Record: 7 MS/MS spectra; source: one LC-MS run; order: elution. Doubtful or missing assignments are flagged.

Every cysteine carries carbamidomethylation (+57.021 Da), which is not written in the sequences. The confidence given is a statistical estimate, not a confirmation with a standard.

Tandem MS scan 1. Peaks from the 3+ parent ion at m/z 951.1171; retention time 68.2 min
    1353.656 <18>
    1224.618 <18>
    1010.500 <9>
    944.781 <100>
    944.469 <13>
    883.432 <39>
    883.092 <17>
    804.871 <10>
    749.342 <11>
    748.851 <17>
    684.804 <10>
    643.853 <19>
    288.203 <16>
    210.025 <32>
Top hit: SDNATTRAEGNHNKETLNYTQSELR selected as M+2 [0.50] or none of these [0.50]
Peak annotations: [(944.781, "p-NH3^3"), (1353.656, "y11"), (1224.618, "y10"), (748.851, "b14^2"), (288.203, "y2"), (684.804, "b13^2"), (1010.500, "y8")]

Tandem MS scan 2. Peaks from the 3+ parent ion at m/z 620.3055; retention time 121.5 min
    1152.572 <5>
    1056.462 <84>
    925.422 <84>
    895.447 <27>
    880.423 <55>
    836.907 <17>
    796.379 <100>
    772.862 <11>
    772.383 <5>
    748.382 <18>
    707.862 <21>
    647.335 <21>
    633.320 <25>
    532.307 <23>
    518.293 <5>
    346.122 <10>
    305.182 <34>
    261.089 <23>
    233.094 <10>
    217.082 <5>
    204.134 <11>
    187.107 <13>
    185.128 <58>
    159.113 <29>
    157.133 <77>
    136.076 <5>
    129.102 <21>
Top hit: VSEEYVEKFTN[+0.9840]GAVTGK [0.99]
Peak annotations: [(880.423, "y16^2"), (305.182, "y3"), (159.113, "a2"), (895.447, "y9"), (532.307, "y6"), (647.335, "y7"), (129.102, "y1-H2O"), (707.862, "y13^2"), (748.382, "y8"), (836.907, "y15^2"), (187.107, "b2"), (204.134, "y2"), (346.122, "internal SEE"), (772.383, "y14^2"), (136.076, "imm Y")]

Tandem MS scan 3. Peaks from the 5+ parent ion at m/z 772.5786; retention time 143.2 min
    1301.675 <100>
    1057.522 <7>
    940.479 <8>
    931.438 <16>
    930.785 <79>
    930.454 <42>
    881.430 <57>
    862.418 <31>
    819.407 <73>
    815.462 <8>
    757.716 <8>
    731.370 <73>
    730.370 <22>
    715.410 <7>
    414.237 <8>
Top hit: SVLNPESNVQFGEGGAGTFSDGKLYSQIKDPQHHGR selected as M+2 [0.55] or none of these [0.45]
Peak annotations: [(930.785, "y26^3 isotope"), (819.407, "y23^3"), (731.370, "y6"), (881.430, "y25^3"), (930.454, "y26^3"), (862.418, "y24^3"), (414.237, "b4"), (757.716, "y20^3"), (940.479, "b9")]

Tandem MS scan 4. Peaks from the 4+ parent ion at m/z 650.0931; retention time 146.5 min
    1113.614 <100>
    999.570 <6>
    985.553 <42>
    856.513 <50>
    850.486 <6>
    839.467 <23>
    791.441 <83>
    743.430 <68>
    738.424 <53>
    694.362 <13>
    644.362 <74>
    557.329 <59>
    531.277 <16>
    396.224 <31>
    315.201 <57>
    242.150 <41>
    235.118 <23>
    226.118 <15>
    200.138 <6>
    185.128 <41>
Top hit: AKGEPQVPHQSDLFASLPHPAIEK selected as M+1 [0.30] or AKDAPQVPHQSDLFASLPHPAIEK selected as M+1 [0.25] or none of these [0.45]
The fragments do not clearly separate these candidates.
Peak annotations (best match): [(791.441, "y7"), (557.329, "y5"), (396.224, "y7^2"), (200.138, "b2")]

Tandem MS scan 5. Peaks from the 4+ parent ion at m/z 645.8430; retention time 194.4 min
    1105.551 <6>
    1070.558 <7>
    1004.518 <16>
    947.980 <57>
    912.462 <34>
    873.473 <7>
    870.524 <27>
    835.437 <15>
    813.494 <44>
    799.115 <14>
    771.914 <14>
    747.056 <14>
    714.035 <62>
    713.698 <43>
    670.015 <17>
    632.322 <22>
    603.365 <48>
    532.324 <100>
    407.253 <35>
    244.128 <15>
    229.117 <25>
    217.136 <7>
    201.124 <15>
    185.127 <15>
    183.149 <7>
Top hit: LDIVMIAGNHDSGSRIELPAALMR selected as M+1 [0.60] or none of these [0.40]
Peak annotations: [(714.035, "y20^3 isotope"), (947.980, "y18^2"), (713.698, "y20^3"), (912.462, "y17^2"), (229.117, "b2"), (632.322, "y18^3"), (670.015, "y19^3"), (1004.518, "y19^2"), (201.124, "a2")]

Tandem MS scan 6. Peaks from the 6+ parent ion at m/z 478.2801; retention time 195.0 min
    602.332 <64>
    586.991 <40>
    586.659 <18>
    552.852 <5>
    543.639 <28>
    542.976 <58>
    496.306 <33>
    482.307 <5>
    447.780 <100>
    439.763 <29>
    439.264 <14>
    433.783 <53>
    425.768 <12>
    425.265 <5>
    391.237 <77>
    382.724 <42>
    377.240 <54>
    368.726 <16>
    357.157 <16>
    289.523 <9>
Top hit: TRKPANLIPLMTLLREHFKPMQVK selected as M+3 [0.90]
Peak annotations: [(447.780, "b8^2"), (391.237, "b7^2"), (602.332, "y5"), (542.976, "y13^3"), (382.724, "b7-NH3^2"), (586.991, "y14^3 isotope"), (496.306, "b9^2"), (439.763, "b8-NH3^2 isotope"), (586.659, "y14^3"), (357.157, "internal PMQ"), (439.264, "b8-NH3^2"), (552.852, "b10^2")]

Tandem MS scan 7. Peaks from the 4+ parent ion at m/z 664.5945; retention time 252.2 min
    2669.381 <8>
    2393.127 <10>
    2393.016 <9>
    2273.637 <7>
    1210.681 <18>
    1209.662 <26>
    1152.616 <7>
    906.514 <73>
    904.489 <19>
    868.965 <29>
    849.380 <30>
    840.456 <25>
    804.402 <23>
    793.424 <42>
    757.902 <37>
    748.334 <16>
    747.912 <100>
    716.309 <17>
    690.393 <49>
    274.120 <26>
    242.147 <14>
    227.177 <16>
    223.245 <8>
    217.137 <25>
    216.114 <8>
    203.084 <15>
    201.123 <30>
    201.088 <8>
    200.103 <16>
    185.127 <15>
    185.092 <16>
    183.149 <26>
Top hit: LCFEPSLAGWNGIGFVIQAYQKR selected as M+1 [0.90]
Peak annotations: [(906.514, "y7"), (690.393, "y12^2"), (793.424, "y6"), (868.965, "y15^2"), (1209.662, "y10"), (274.120, "b2"), (840.456, "y14^2"), (904.489, "y16^2"), (716.309, "b6-H2O"), (242.147, "internal LAG")]

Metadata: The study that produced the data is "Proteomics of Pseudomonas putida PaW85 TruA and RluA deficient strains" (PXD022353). Organism: Pseudomonas putida KT2440. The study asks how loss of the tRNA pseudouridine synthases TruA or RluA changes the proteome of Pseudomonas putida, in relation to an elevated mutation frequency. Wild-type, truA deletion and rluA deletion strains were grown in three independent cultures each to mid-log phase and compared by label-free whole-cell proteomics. Experimental condition: strain: PaW85 (KT2440 isogenic); material: whole cells; genotype: wild type; medium: M9 glucose + casamino acids; time: mid-log phase. For digestion, trypsin was used. Data were collected on LTQ Orbitrap XL.